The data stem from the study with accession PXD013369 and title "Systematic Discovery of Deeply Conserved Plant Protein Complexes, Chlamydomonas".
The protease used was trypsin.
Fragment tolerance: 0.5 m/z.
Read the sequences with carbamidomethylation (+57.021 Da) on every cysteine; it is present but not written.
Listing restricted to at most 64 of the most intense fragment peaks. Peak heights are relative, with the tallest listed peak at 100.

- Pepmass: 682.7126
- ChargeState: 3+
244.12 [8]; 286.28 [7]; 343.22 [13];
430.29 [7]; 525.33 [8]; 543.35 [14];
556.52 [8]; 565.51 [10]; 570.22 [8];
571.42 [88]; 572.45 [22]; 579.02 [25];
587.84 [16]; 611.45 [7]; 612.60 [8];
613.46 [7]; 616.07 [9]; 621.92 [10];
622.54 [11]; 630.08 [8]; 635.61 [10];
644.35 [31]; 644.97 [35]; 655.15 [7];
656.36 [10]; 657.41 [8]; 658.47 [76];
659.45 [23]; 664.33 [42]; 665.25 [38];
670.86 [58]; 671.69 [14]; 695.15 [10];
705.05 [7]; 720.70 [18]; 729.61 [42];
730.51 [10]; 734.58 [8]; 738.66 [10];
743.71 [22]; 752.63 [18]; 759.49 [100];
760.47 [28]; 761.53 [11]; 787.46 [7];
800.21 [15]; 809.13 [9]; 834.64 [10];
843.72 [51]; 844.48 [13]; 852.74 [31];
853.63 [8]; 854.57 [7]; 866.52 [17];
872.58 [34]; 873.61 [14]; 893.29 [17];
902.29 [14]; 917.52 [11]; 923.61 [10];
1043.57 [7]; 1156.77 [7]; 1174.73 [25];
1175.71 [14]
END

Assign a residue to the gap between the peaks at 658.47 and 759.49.
gap=101.02; residue=threonine (T); residue mass=101.05

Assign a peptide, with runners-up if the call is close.
GGEVSLNFLGSLLTSPLSVR 99%

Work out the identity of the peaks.
244.12 b(3), 286.28 y(5)^2, 343.22 b(4), 430.29 b(5), 525.33 b(6)-18, 543.35 b(6), 556.52 y(11)-18^2, 565.51 y(11)^2, 571.42 y(5), 572.45 y(5) 13C, 579.02 b(12)-18^2, 587.84 b(12)^2, 621.92 y(12)^2, 635.61 b(13)-18^2, 644.35 b(13)^2, 658.47 y(6), 659.45 y(6) 13C, 695.15 b(14)^2, 729.61 b(15)-18^2, 738.66 b(15)^2, 752.63 y(14)^2, 759.49 y(7), 760.47 y(7) 13C, 800.21 y(15)-18^2, 809.13 y(15)^2, 834.64 b(17)-18^2, 843.72 b(17)^2, 852.74 y(16)^2, 872.58 y(8), 873.61 y(8) 13C, 902.29 y(17)^2, 917.52 b(9), 1043.57 b(11)-18, 1156.77 b(12)-18, 1174.73 b(12), 1175.71 b(12) 13C